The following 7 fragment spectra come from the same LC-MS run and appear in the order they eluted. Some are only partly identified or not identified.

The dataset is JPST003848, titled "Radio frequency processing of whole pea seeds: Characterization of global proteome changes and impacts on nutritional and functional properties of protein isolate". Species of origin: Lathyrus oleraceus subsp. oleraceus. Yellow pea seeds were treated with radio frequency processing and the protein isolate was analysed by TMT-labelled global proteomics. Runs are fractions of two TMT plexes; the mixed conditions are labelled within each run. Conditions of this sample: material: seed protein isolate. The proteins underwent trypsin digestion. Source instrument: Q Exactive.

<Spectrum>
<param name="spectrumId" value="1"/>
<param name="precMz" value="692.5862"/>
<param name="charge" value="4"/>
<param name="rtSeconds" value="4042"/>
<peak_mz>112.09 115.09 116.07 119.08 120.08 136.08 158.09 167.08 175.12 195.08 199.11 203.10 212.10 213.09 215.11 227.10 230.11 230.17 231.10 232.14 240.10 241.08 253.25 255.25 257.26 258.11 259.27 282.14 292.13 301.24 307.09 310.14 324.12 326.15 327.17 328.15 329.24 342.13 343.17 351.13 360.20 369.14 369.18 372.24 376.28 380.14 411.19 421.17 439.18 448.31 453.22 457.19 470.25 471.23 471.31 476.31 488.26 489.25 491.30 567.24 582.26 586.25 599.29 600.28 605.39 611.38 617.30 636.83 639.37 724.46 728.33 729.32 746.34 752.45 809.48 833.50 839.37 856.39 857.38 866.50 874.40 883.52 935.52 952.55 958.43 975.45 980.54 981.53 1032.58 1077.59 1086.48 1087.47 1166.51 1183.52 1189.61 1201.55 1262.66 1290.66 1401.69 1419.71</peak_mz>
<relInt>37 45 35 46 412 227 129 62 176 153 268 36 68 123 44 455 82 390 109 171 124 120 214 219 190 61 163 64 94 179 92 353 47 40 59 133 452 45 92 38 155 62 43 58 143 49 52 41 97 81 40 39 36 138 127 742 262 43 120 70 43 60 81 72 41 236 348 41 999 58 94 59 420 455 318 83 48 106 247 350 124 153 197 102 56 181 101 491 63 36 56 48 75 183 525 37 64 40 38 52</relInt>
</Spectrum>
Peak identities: no assignments
Leading candidate: none found
Precursor neutral mass: 2766.316 Da

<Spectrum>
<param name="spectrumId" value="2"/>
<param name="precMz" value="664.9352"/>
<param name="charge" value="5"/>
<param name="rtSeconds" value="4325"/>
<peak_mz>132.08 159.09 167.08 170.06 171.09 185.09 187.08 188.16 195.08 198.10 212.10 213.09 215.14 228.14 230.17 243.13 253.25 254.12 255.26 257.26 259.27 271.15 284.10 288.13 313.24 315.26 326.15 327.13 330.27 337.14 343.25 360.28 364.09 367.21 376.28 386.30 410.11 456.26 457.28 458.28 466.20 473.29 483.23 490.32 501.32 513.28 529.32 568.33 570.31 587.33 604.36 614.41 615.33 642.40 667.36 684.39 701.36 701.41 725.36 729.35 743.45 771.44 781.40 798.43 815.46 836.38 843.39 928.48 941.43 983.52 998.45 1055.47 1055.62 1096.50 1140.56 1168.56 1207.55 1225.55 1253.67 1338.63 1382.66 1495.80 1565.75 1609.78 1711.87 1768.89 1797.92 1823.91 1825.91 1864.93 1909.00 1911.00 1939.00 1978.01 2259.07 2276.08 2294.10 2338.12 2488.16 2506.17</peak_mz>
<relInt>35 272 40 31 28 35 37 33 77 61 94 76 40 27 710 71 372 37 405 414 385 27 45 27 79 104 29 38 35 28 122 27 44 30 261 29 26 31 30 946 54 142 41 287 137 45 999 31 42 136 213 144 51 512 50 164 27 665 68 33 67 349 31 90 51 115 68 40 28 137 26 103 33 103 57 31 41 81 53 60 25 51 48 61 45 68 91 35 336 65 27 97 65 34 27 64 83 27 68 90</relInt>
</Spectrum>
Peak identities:
ion	m/z
y1 +K[TMT6plex]	376.28
y2 +N	490.32
y3 +N	604.36
y4 +P	701.41
y5 +N	815.46
y9	1382.66
y12 +GGL	1609.78
y18	2338.12
b1 +[TMT6plex]-L	343.25
b2 +D	458.28
b3 +A	529.32
b4 +L	642.40
b5 +E	771.44
b7 +PD	983.52
b9 +NR	1253.67
b11 +IE	1495.80
b13 +SE	1711.87
b14 +G	1768.89
b15 +G	1825.91
b16 +L	1939.00
y2-17	473.29
y3-17	587.33
y4-17	684.39
y5-17	798.43
a1	315.26
a3	501.32
a4	614.41
a5	743.45
a15	1797.92
a16	1911.00
internal PD-28	185.09
internal NP	212.10
internal PD	213.09
internal LE-28	215.14
internal LE	243.13
internal NR	271.15
internal TW	288.13
internal NPN	326.15
internal PDN	327.13
internal PDNR	483.23
internal NRIE	513.28
internal PDNRIE	725.36
immonium W	159.09
intact tag	230.17
Leading candidate: [TMT6plex]-LDALEPDNRIESEGGLIETWNPNNK[TMT6plex] plus a calcium ion in place of two protons (+37.947 Da), site not determined (prob. 0.90)
Precursor neutral mass: 3319.640 Da

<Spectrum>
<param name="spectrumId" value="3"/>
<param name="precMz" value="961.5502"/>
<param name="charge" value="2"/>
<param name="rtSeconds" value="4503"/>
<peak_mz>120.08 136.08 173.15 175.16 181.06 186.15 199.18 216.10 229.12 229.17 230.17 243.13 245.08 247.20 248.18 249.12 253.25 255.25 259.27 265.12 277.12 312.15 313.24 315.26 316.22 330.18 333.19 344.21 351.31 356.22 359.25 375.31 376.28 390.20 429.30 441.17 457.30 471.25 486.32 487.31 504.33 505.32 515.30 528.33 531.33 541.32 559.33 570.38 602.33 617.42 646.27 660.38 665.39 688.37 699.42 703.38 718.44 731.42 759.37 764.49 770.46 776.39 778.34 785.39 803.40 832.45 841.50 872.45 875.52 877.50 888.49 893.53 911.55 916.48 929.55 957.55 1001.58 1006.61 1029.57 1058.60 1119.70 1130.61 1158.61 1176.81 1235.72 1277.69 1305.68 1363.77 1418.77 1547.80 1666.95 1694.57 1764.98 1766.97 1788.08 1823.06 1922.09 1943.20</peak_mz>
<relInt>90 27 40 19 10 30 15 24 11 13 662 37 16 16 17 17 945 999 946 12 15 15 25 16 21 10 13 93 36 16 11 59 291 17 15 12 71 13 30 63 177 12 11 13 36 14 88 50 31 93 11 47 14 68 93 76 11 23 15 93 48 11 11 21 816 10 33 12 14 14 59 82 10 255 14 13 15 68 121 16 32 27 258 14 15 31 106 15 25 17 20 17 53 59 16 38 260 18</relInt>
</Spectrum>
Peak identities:
ion	m/z
y1 +K[TMT6plex]	376.28
y2 +Q	504.33
y3 +I	617.42
y4 +F	764.49
y5 +E	893.53
y6 +I	1006.61
y7 +I	1119.70
y9 +ED	1363.77
b2 +[TMT6plex]-TK[Succinyl]	559.33
b3 +E	688.37
b4 +D	803.40
b5 +I	916.48
b6 +I	1029.57
b7 +E	1158.61
b8 +F	1305.68
b9 +I	1418.77
y1-17	359.25
y2-18	486.32
y2-17	487.31
y5-18	875.52
b2-18	541.32
b4-18	785.39
a2	531.33
a3	660.38
a5	888.49
a6	1001.58
a7	1130.61
a8	1277.69
parent	1922.09
internal IIE	356.22
internal IEF	390.20
internal EDII	471.25
immonium F	120.08
intact tag	230.17
Leading candidate: [TMT6plex]-TK[Succinyl]EDIIEFIQK[TMT6plex] (prob. 0.90)
Precursor error: +2.3 ppm | Backbone bonds with an ion: 9 of 10 | Precursor neutral mass: 1921.086 Da

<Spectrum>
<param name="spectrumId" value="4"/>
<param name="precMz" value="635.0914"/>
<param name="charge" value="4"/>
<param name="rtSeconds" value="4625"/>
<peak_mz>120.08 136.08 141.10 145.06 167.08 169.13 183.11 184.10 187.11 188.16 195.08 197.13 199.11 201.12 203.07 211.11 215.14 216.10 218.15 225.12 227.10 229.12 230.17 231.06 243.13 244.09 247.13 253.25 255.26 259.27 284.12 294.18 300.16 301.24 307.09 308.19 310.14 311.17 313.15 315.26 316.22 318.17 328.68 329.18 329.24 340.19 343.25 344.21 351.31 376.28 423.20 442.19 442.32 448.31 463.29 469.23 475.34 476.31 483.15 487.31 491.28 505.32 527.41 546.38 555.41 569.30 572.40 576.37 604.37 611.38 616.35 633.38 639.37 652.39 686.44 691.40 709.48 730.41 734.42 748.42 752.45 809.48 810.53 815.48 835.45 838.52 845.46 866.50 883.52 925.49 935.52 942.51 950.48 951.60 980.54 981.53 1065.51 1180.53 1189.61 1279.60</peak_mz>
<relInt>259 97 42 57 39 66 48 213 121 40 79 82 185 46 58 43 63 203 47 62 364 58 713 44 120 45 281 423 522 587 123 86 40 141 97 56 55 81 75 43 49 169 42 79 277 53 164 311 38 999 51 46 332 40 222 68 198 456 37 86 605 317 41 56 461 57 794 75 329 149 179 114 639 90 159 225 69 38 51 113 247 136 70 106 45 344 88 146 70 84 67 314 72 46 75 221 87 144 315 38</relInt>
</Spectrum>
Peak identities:
ion	m/z
y1 +K[TMT6plex]	376.28
y3^2+ +Q[Ammonia-loss]Q	308.19
y5 +ET	845.46
y6 +P	942.51
b1 +[TMT6plex]-V	329.24
b2 +F	476.31
b3 +Y	639.37
b4 +L	752.45
b5 +G	809.48
b6 +G	866.50
b7 +N	980.54
y2-17	487.31
y6-17	925.49
b9-17	1189.61
a1	301.24
a2	448.31
a3	611.38
internal PEI	340.19
internal PEIE	469.23
immonium F	120.08
immonium Y	136.08
intact tag	230.17
Leading candidate: [TMT6plex]-VFYLGGNPEIEFPETQ[Ammonia-loss]QK[TMT6plex] (prob. 0.40); else [TMT6plex]-VFYLGGNPEIEFPETQQ[Ammonia-loss]K[TMT6plex] (prob. 0.35); else none of these (prob. 0.25)
Precursor neutral mass: 2536.336 Da

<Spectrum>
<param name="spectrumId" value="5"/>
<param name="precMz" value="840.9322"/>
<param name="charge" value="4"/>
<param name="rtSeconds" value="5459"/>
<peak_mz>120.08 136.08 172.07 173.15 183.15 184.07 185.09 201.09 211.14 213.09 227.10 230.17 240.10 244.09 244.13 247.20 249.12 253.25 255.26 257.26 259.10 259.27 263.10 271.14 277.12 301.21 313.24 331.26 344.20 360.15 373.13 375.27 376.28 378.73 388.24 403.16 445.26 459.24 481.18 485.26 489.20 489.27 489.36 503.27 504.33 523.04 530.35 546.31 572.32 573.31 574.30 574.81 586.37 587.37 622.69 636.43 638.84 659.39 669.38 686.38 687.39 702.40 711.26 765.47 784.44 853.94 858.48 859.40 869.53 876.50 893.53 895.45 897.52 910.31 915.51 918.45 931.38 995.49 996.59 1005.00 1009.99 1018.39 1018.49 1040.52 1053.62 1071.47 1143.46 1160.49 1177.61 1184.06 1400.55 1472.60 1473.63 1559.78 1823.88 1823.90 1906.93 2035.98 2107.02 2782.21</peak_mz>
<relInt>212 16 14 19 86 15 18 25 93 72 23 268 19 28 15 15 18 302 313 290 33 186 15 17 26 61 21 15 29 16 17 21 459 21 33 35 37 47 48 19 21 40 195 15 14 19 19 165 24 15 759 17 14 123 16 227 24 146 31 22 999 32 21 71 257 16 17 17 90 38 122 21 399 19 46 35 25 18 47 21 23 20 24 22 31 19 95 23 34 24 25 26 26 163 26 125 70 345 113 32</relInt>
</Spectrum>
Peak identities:
ion	m/z
y1 +K[TMT6plex]	376.28
y2 +I	489.36
y3 +F	636.43
y4 +E	765.47
y5 +Q	893.53
y15^2+	1018.49
b1 +[TMT6plex]-A	301.21
b2 +S	388.24
b3 +G	445.26
b4 +E	574.30
b5 +L	687.39
b6 +P	784.44
b7 +L	897.52
b8 +V	996.59
b9 +G	1053.62
b14	1559.78
b17 +FEA	1906.93
b18 +E	2035.98
b19 +A	2107.02
y5-17	876.50
y15-17^2+	1009.99
b5-18	669.38
a4	546.31
a5	659.39
a7	869.53
internal GN	172.07
internal LP-28	183.15
internal EA	201.09
internal LP	211.14
internal DQ	244.09
internal FE-28	249.12
internal GNS	259.10
internal FD	263.10
internal VGN	271.14
internal FE	277.12
internal DQE	373.13
internal PD[Cation:Na]FEAE	711.26
immonium F	120.08
intact tag	230.17
Leading candidate: [TMT6plex]-ASGELPLVGNSAPDFEAEAVFDQEFIK[TMT6plex] + a sodium ion in place of a proton (+21.982 Da) (site open) (prob. 0.90)
Precursor neutral mass: 3359.700 Da

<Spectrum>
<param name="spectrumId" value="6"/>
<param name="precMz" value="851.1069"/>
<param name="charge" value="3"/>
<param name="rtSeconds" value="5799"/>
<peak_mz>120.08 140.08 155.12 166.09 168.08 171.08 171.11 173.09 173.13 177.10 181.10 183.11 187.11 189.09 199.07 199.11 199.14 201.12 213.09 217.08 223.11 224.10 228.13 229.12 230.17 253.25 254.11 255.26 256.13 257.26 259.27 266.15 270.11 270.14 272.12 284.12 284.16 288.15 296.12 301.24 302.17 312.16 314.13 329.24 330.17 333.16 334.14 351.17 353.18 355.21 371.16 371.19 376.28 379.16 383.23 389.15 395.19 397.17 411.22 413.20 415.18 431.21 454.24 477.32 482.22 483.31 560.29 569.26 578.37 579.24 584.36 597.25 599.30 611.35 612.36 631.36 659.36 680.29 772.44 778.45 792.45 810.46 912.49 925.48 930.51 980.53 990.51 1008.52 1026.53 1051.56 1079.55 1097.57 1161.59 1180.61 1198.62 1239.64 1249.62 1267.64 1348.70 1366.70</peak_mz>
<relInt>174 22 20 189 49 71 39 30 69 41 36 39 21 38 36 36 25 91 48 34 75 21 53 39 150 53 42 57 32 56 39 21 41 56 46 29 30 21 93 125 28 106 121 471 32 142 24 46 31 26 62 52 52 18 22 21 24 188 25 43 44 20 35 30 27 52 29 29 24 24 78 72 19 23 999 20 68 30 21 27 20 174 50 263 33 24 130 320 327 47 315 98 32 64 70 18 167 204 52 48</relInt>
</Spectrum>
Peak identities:
ion	m/z
y1 +F	166.09
y2 +G	223.11
y3 +Q	351.17
b1 +[TMT6plex]-V	329.24
b3 +PG	483.31
b4 +E	612.36
b6 +PT	810.46
b7 +D	925.48
b8 +T	1026.53
b9 +A	1097.57
b10 +T	1198.62
y3-18	333.16
y3-17	334.14
y12-17	1249.62
b6-18	792.45
b8-18	1008.52
b9-18	1079.55
b10-18	1180.61
b11-18	1267.64
b12-18	1366.70
a1	301.24
a4	584.36
internal TS-18	171.08
internal PT-28	171.11
internal TA	173.09
internal TV-28	173.13
internal PT-18	181.10
internal TV-18	183.11
internal SV	187.11
internal TS	189.09
internal TD-18	199.07
internal PT	199.11
internal VV	199.14
internal TV	201.12
internal TD	217.08
internal VQ	228.13
internal VE	229.12
internal TSV-18	270.14
internal PGE	284.12
internal TVT-18	284.16
internal TSV	288.15
internal PTD-18	296.12
internal TVT	302.17
internal VET-18	312.16
internal PTD	314.13
internal VET	330.17
internal PTDT	415.18
internal ETVT	431.21
internal PGEPT	482.22
internal PGEPTD	597.25
immonium F	120.08
intact tag	230.17
Leading candidate: [TMT6plex]-VPGEPTDTATSVVETVTSTVQGF (prob. 0.99)
Precursor error: +3.3 ppm | Backbone bonds with an ion: 11 of 22 | Precursor neutral mass: 2550.299 Da

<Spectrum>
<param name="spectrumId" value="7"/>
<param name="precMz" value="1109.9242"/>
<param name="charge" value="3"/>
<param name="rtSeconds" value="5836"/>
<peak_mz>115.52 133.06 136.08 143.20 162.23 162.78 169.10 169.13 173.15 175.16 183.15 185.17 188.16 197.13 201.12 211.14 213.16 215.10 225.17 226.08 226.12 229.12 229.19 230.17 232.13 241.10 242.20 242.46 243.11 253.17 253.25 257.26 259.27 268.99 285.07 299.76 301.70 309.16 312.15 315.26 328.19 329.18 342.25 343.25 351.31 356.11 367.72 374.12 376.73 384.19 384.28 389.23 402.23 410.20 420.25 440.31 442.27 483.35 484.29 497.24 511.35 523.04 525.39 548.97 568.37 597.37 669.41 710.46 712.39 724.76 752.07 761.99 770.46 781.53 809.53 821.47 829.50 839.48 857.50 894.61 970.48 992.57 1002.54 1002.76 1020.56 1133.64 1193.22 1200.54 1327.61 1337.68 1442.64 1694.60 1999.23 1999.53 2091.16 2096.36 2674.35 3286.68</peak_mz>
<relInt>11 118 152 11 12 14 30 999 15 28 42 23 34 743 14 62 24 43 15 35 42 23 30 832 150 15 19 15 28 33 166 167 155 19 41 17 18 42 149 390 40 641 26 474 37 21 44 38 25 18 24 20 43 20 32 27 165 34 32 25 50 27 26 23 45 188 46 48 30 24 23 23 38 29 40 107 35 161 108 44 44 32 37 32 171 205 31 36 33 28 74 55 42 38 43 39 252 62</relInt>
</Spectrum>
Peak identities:
ion	m/z
y1 +N	133.06
y2 +V	232.13
y3 +P	329.18
y4 +I	442.27
b1 +[TMT6plex]-L	343.25
b2 +P	440.31
b3 +A	511.35
b4 +G	568.37
b5 +T	669.41
b6 +T	770.46
b7 +S	857.50
b8 +Y	1020.56
b9 +L	1133.64
b22	2674.35
b22^2+	1337.68
y2-17	215.10
y3-17	312.15
b7-18	839.48
b8-18	1002.54
a1	315.26
a3	483.35
a7	829.50
internal PAG	226.12
internal LVD	328.19
internal DEE-18	356.11
internal DEE	374.12
internal RLVD	484.29
immonium Y	136.08
intact tag	230.17
Leading candidate: [TMT6plex]-LPAGTTSYLVNQDDEEDLRLVDLVIPVN (prob. 0.99)
Precursor error: +1.8 ppm | Backbone bonds with an ion: 14 of 27 | Precursor neutral mass: 3326.751 Da